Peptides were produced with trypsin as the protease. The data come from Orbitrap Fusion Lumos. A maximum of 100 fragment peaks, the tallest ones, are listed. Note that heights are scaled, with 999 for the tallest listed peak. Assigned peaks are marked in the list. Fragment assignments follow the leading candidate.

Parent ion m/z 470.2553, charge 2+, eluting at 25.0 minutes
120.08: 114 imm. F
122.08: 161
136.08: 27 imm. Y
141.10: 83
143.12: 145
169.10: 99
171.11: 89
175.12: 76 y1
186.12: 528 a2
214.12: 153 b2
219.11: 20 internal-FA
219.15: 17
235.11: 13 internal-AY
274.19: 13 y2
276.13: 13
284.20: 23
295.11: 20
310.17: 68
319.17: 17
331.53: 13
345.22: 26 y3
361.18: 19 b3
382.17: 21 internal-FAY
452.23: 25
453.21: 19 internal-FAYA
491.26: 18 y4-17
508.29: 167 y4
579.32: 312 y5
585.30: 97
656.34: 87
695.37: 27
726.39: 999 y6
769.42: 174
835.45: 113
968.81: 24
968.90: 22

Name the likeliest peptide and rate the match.
NVFAYAVR
Match confidence: high
Likely co-fragmented peptide: AVLAGAFYK/2 at m/z 470.27, with b2 171.11, b3 284.20, y2 310.17, y5 585.30, y6 656.34, y7 769.42